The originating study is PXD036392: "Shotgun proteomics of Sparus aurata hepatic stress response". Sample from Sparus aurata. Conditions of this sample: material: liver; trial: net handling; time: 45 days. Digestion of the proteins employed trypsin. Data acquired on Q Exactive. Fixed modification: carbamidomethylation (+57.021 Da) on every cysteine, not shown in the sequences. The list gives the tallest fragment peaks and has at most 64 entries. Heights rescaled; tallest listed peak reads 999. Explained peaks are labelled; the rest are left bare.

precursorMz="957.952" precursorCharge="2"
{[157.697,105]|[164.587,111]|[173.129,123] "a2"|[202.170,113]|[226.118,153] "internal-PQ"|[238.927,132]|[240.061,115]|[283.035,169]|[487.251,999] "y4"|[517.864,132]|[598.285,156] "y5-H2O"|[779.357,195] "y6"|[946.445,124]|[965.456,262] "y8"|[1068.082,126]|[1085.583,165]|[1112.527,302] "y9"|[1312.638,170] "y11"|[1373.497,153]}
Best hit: VTGESESLFSVYEPQDK (prob. 90%)
Molecular formula: C84H127N19O32
Calculated mass: 1913.8895 Da
Bonds covered: 5 of 16
Source protein: Complement component 5 (c5, A0A671TKG8)
Protein positions: 1494-1510
Species: Sparus aurata
Precursor neutral mass: 1913.889 Da